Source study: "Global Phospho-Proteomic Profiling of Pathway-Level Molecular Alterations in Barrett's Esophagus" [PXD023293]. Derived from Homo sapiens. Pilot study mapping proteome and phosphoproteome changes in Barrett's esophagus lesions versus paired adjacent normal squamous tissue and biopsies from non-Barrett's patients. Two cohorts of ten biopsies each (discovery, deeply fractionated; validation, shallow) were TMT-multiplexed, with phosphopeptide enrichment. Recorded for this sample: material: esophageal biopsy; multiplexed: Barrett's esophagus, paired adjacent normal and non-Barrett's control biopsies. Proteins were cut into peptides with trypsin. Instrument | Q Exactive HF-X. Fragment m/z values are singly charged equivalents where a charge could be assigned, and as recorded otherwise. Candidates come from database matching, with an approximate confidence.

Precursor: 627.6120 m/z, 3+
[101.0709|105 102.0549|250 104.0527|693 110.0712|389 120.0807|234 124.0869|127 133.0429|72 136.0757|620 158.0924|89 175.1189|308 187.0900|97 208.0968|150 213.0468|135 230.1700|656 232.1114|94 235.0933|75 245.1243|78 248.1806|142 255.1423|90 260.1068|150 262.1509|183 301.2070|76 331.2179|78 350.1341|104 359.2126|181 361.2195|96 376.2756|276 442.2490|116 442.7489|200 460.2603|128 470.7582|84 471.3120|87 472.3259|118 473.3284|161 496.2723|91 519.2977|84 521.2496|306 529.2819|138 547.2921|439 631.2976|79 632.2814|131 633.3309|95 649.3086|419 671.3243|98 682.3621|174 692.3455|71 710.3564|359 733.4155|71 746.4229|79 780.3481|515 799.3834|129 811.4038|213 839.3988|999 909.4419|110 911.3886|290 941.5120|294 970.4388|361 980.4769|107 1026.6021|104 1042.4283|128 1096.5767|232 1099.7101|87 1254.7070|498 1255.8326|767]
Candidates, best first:
1) [TMT6plex]-ETSYEMMMQC[Carbamidomethyl]VSR - near certain, 99%
Modified residues: a TMT 6/10/11-plex tag on the N-terminus and carbamidomethylation on C10
Precursor mass error: +0.1 ppm
Bond coverage: 12 of 12
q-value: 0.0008
Protein match: Mitochondrial carrier homolog 1 (MTCH1, Q9NZJ7)
Position in protein: 197-209
Observed mass: 1879.814 Da
Order not shown by the fragments: none
Fragment assignments: 101.0709 imm Q, 102.0549 imm E, 104.0527 imm M, 133.0429 imm C(cam), 136.0757 imm Y, 158.0924 y1-NH3, 175.1189 y1, 230.1700 tag ion, 232.1114 MQ-CO internal, 245.1243 y2-NH3, 260.1068 MQ internal, 262.1509 y2, 331.2179 a1, 359.2126 b1, 361.2195 y3, 442.2490 b2-H2O, 460.2603 b2, 519.2977 a3, 521.2496 y4, 529.2819 b3-H2O, 547.2921 b3, 631.2976 y5-H2O, 632.2814 y5-NH3, 649.3086 y5, 682.3621 a4, 692.3455 b4-H2O, 710.3564 b4, 780.3481 y6, 811.4038 a5, 839.3988 b5, 911.3886 y7, 970.4388 b6, 1042.4283 y8